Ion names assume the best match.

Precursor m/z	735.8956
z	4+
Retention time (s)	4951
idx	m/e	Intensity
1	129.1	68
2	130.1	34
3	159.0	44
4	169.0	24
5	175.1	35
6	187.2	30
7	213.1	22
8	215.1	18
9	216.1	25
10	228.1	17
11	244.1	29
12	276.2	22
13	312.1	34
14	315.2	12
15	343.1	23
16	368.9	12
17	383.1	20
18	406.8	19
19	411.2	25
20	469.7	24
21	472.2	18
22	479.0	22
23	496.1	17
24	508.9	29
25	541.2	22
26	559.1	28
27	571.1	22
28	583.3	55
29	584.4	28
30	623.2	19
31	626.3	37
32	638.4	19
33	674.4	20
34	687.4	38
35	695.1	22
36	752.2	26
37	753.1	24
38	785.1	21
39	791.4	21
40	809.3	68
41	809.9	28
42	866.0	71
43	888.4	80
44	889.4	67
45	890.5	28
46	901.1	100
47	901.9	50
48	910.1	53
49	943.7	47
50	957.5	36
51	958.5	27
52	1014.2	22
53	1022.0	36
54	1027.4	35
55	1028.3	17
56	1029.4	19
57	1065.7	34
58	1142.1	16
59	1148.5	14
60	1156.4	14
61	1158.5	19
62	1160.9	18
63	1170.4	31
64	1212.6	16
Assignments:
159.0: immonium W
169.0: a2
175.1: y1
187.2: y3²⁺
312.1: b3
383.1: a4
406.8: b7²⁺
411.2: b4
508.9: y9²⁺
583.3: y5
584.4: y5 13C
626.3: b6
687.4: y12²⁺
752.2: y13²⁺
791.4: y7
809.3: y14²⁺
866.0: y15²⁺
888.4: y8
901.1: y16²⁺
957.5: y17²⁺
1022.0: y19²⁺
1027.4: b10
1028.3: b10 13C
1158.5: y21²⁺
ID: PVDVSQWSGALALNEVEEKPAHPLVVR, probability 0.99
Calculated monoisotopic mass: 2939.5505 Da; Precursor mass error: +0.9 ppm; Share of listed intensity explained: 47%

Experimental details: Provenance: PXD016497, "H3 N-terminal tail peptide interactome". The material is from Xenopus laevis. Recorded for this sample: material: egg extract; extract: biotinylated H3.3 N-terminal tail peptide pull-down, streptavidin beads. Digested with trypsin. Instrument and fragmentation method: Orbitrap Fusion, HCD. Fragments were measured at unit resolution, so match them within 0.5 m/z.